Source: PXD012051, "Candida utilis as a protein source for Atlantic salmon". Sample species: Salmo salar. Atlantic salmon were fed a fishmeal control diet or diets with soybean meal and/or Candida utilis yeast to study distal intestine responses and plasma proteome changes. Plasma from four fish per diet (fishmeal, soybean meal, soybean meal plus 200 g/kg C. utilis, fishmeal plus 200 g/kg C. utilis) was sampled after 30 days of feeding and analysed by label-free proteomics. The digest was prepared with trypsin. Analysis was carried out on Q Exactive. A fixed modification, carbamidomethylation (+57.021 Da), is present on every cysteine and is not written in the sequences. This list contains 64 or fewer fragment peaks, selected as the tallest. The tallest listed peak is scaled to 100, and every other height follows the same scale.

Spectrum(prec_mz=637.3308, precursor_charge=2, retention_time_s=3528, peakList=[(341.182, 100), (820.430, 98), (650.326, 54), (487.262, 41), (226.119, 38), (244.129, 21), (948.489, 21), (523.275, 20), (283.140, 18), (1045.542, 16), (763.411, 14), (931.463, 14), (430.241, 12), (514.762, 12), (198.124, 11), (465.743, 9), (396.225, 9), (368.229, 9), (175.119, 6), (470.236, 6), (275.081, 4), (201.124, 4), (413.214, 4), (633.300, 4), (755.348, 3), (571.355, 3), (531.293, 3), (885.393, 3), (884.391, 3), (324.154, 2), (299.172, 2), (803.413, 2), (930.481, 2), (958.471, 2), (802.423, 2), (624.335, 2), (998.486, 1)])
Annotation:
* 175.119 = y1
* 198.124 = int(PQ-28)
* 201.124 = a2
* 226.119 = int(PQ)
* 283.140 = int(PQG)
* 299.172 = int(QGL)
* 396.225 = int(PQGL)
* 413.214 = y4-17
* 430.241 = y4
* 465.743 = y9-18^2
* 470.236 = y5-17
* 487.262 = y5
* 514.762 = y10-17^2
* 523.275 = y10^2
* 624.335 = b6
* 633.300 = y6-17
* 650.326 = y6
* 763.411 = y7
* 802.423 = y8-18
* 820.430 = y8
* 930.481 = y9-18
* 931.463 = y9-17
* 948.489 = y9
* 1045.542 = y10
Putative IDs:
  LDPQGLYGPASR [confident, 99%]
Modified residues: none
Formula: C56H88N16O18
Calculated monoisotopic mass: 1272.6463 Da
Intensity explained: 73%
Protein: Complement C5 isoform X1 (c5, A0A1S3PRG9)
Protein's organism: Salmo salar
Precursor neutral mass: 1272.647 Da